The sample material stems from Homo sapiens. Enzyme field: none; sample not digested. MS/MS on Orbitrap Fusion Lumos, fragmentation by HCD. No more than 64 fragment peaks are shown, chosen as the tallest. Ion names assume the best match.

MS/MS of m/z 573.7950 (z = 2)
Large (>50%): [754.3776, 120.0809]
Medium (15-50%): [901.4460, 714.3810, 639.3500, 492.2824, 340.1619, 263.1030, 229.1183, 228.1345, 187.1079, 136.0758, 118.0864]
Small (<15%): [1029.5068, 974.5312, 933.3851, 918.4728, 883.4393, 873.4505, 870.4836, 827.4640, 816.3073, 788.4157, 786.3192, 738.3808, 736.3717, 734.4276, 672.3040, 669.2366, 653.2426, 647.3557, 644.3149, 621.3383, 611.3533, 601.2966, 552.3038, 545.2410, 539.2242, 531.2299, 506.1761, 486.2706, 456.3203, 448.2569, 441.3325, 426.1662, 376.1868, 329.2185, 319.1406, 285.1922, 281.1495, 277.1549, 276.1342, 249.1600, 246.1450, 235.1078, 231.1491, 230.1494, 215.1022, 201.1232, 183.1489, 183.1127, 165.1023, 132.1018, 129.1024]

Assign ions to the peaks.
120.0809  F immonium
754.3776  b6
901.4460  b7
136.0758  Y immonium
118.0864  y1
229.1183  y2-NH3
639.3500  b5
228.1345  y2-H2O
492.2824  b4
263.1030  internal FD
235.1078  internal FD-CO
1029.5068  b8
276.1342  internal FQ
426.1662  internal YFD
329.2185  b3
183.1127  internal TV-H2O
883.4393  b7-H2O
376.1868  y3-NH3
736.3717  b6-H2O
246.1450  y2
873.4505  a7
201.1232  internal TV
230.1494  b2
611.3533  a5
621.3383  b5-H2O

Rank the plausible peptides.
KTVYFDFQV
How sure: almost certain, 99%